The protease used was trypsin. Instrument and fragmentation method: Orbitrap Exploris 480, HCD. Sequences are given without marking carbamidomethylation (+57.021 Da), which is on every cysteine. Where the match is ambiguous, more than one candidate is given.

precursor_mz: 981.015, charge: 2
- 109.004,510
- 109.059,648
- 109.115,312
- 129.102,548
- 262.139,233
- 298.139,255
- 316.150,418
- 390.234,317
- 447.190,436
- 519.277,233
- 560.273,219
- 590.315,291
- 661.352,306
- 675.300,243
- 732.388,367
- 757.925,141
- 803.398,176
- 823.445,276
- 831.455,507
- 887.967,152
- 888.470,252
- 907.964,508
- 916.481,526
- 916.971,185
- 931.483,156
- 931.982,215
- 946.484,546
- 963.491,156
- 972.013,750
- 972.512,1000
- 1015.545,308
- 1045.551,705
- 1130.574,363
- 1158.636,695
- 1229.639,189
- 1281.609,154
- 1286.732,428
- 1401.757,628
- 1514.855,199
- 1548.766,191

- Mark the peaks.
  262.139 y2
390.234 y3
519.277 y4
590.315 y5
661.352 y6
732.388 y7
831.455 y8
946.484 y9
1045.551 y10
1158.636 y11
1286.732 y12
1401.757 y13
757.925 y14^2+
823.445 y15^2+
887.967 y16^2+
931.483 y17^2+
316.150 b3
447.190 b4
560.273 b5
675.300 b6
803.398 b7
916.481 b8
1015.545 b9
1130.574 b10
1229.639 b11
907.964 b17^2+
129.102 y1-H2O
298.139 b3-H2O
972.013 precursor-H2O^2+
888.470 y16^2+ M+1
931.982 y17^2+ M+1
972.512 precursor-H2O^2+ M+1

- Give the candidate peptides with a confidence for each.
  #1 VSEMIDKLVDVAAAEKDK [very high, 99%]

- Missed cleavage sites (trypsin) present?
  2 skipped, after K7 and K16.

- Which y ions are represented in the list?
  y2, y3, y4, y5, y6, y7, y8, y9, y10, y11, y12, y13, y14, y15, y16 and y17.

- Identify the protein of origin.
  Ferritin (ftnA_1, A0A6N2UW30, Bacteroides intestinalis), residues 97 to 114; it is shared, with other genes numbering 5.

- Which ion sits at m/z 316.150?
  That's b3 at m/z 316.150, in other words the first 3 residues (VSE), charge 1+.